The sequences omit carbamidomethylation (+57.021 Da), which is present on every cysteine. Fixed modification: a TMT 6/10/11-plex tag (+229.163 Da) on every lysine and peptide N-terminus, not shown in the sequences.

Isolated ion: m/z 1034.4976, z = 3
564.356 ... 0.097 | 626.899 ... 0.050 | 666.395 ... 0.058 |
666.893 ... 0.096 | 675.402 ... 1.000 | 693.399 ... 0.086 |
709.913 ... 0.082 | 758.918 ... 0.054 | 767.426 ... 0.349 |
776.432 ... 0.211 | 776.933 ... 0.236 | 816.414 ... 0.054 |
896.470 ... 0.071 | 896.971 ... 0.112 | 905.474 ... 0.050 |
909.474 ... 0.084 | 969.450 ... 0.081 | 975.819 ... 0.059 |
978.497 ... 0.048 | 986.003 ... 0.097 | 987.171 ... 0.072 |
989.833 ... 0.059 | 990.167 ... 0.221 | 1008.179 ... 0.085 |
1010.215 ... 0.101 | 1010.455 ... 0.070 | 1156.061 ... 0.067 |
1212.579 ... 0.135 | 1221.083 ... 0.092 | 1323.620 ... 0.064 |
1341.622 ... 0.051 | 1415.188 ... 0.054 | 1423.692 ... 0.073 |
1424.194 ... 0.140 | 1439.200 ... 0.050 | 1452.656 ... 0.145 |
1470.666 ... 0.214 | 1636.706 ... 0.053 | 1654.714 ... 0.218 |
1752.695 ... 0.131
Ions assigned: 564.36 (y3), 666.40 (b7-H2O 2+), 666.89 (b7-NH3 2+), 675.40 (b7 2+), 693.40 (y4), 709.91 (b8-H3PO4 2+), 767.43 (b9-H3PO4 2+), 816.41 (b9 2+), 896.47 (b11-H3PO4 2+), 896.97 (b11-H3PO4 2+ 13C), 909.47 (y6), 978.50 (y7-H2O), 1156.06 (b16-H3PO4 2+), 1212.58 (y9), 1323.62 (y10-H2O), 1341.62 (y10), 1452.66 (y11-H2O), 1470.67 (y11), 1654.71 (y13-H3PO4), 1752.70 (y13)
Possible identities:
1) KRTNIYDS(ph)DEESESSEETSK (probable)
PTMs: phosphorylation on S8; Monoisotopic mass: 3100.4694 Da; Precursor error: +0.5 ppm

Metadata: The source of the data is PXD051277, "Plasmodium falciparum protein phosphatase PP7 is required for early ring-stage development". The specimen is from Plasmodium falciparum 3D7. Experimental condition: strain: 3D7 DiCre PP7-HA:loxP; material: schizonts (saponin-lysed parasite pellet); medium: RPMI 1640 with Albumax II in human erythrocytes; extract: SMOAC phosphopeptide enrichment, basic reversed-phase fractionation; tmt channels: vehicle (DMSO) vs rapamycin-induced PP7 disruption, 5 each; fraction: fraction 4. The digestion used trypsin. Instrument and fragmentation method: Orbitrap Eclipse, CID.